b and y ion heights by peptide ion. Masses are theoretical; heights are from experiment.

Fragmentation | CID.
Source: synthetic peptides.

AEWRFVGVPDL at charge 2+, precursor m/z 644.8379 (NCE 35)
247.129 1 y2
344.182 61 y3
443.250 2 y4
500.271 3 y5
521.777 3 b9(2+)
543.267 1 b4
544.798 1 y9(2+)
579.291 3 b10(2+)
599.340 2 y6
690.336 1 b5
789.404 11 b6
846.426 2 b7
945.494 100 b8

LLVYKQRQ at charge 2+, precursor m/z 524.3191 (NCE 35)
227.175 47 b2
280.169 7 y4(2+)
303.178 13 y2
309.205 1 b5(2+)
326.244 18 b3
361.701 19 y5(2+)
373.234 4 b6(2+)
411.235 99 y6(2+)
431.236 60 y3
451.285 34 b7(2+)
467.777 37 y7(2+)
489.307 17 b4
559.331 51 y4
617.402 9 b5
722.394 100 y5
745.461 7 b6
821.463 64 y6
901.562 7 b7
934.547 3 y7

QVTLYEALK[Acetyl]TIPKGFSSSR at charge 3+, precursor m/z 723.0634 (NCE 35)
228.134 2 b2
329.182 1 b3
384.704 2 y7(2+)
433.230 19 y8(2+)
436.215 1 y4
442.266 2 b4
489.772 16 y9(2+)
540.296 4 y10(2+)
583.283 1 y5
595.327 1 b10(2+)
605.329 1 b5
625.349 8 y11(2+)
640.305 7 y6
681.891 14 y12(2+)
700.395 3 b12(2+)
717.409 70 y13(2+)
768.400 1 y7
781.930 60 y14(2+)
863.462 86 y15(2+)
865.453 18 y8
866.488 9 b15(2+)
918.493 1 b8
920.004 21 y16(2+)
953.520 1 b17(2+)
970.528 100 y17(2+)
978.537 2 y9
1020.062 2 y18(2+)
1079.584 3 y10
1189.646 1 b10

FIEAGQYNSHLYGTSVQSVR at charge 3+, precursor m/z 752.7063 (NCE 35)
261.160 6 b2
361.219 1 y3
390.202 4 b3
461.239 4 b4
489.278 5 y4
518.261 2 b5
574.262 1 b10(2+)
588.346 5 y5
623.831 2 y11(2+)
630.804 4 b11(2+)
646.320 3 b6
667.347 3 y12(2+)
675.378 5 y6
712.336 8 b12(2+)
724.368 11 y13(2+)
740.846 5 b13(2+)
776.426 3 y7
791.370 4 b14(2+)
805.900 13 y14(2+)
809.383 2 b7
833.448 10 y8
834.886 7 b15(2+)
869.929 6 y15(2+)
884.420 1 b16(2+)
898.440 40 y16(2+)
933.958 38 y17(2+)
948.450 2 b17(2+)
991.966 1 b18(2+)
996.511 4 y9
998.480 100 y18(2+)
1041.500 1 b19(2+)
1055.022 1 y19(2+)
1109.595 1 y10

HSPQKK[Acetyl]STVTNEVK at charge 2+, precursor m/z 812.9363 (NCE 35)
246.181 2 y2
375.224 2 y3
450.210 3 b4
489.267 5 y4
524.288 2 y9(2+)
578.305 4 b5
588.335 2 y10(2+)
590.314 12 y5
625.828 1 b11(2+)
652.364 3 y11(2+)
689.383 5 y6
690.349 11 b12(2+)
700.891 100 y12(2+)
739.884 21 b13(2+)
744.407 47 y13(2+)
748.410 7 b6
790.430 8 y7
835.442 2 b7
877.463 16 y8
936.490 2 b8
1035.558 13 b9
1047.568 18 y9
1136.606 3 b10
1175.663 10 y10
1250.649 3 b11
1303.722 2 y11
1379.691 7 b12
1400.774 56 y12
1478.760 2 b13
1487.806 1 y13